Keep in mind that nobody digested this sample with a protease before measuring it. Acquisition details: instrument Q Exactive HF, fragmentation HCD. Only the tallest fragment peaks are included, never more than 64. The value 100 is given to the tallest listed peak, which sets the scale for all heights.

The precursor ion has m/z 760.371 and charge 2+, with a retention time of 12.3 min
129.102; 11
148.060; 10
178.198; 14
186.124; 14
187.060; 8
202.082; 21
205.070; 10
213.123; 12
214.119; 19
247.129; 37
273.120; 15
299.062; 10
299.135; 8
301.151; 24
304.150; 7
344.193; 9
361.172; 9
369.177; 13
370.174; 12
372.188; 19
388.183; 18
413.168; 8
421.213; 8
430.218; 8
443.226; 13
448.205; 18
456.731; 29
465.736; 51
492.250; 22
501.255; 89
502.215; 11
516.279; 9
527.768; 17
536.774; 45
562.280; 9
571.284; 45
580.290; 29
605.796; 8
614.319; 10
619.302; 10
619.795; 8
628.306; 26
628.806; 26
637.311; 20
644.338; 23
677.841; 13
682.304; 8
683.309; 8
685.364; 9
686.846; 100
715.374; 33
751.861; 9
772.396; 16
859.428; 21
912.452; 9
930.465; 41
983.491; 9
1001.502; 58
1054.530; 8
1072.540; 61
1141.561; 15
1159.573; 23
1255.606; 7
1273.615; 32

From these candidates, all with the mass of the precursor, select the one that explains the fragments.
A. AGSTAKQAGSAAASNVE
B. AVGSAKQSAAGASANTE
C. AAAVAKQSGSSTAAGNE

A. The number of matched b and y ions is 22 for A, 2 for B and 3 for C.

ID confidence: 0.99
Fragment matches: 148.060: y1 | 247.129: y2 | 361.172: y3 | 448.205: y4 | 388.183: b5 | 516.279: b6 | 644.338: b7 | 715.374: b8 | 772.396: b9 | 859.428: b10 | 430.218: b10++ | 930.465: b11 | 465.736: b11++ | 1001.502: b12 | 501.255: b12++ | 1072.540: b13 | 536.774: b13++ | 1159.573: b14 | 580.290: b14++ | 1273.615: b15 | 637.311: b15++ | 686.846: b16++ | 502.215: y5-NH3 | 299.135: b4-H2O | 370.174: b5-H2O | 421.213: b10-H2O++ | 912.452: b11-H2O | 456.731: b11-H2O++ | 983.491: b12-H2O | 492.250: b12-H2O++ | 1054.530: b13-H2O | 527.768: b13-H2O++ | 1141.561: b14-H2O | 571.284: b14-H2O++ | 1255.606: b15-H2O | 628.306: b15-H2O++ | 677.841: b16-H2O++ | 751.861: p-NH3++ | 186.124: internal NV-CO | 202.082: internal SN | 214.119: internal NV | 273.120: internal ASN | 301.151: internal SNV | 372.188: internal ASNV | 628.806: b15-H2O++ iso1